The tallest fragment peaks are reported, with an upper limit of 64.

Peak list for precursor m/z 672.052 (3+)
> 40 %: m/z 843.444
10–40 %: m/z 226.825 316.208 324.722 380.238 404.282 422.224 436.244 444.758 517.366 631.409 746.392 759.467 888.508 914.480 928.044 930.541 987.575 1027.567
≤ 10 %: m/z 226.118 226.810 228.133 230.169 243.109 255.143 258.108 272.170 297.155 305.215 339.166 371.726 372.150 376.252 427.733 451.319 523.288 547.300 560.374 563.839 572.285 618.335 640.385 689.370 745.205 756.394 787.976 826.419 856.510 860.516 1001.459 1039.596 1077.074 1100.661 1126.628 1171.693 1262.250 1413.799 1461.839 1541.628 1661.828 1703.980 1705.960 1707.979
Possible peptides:
* (tmtpro)-VLNQEVLAPGAAFQPR [99%]
Formula: C85[13C]7H149N23[15N]2O25
Share of listed intensity explained: 65%
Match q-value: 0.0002
Observed mass: 2013.134 Da
Fragment ions: 272.17 is y2+ | 547.30 is y4+ | 618.34 is y5+ | 689.37 is y6+ | 746.39 is y7+ | 843.44 is y8+ | 422.22 is y8++ | 914.48 is y9+ | 1027.57 is y10+ | 1126.63 is y11+ | 404.28 is b1+ | 517.37 is b2+ | 631.41 is b3+ | 759.47 is b4+ | 888.51 is b5+ | 987.58 is b6+ | 1100.66 is b7+ | 1171.69 is b8+ | 255.14 is y2-NH3+ | 826.42 is y8-NH3+ | 860.52 is a5+ | 226.12 is internal-QP | 228.13 is internal-LN | 243.11 is internal-NQ | 258.11 is internal-QE | 297.16 is internal-APGA | 372.15 is internal-NQE | 572.29 is internal-PGAAFQ | 305.22 is whole tag

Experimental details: Protein digestion was performed with trypsin. The instrument in this experiment was Orbitrap Fusion Lumos.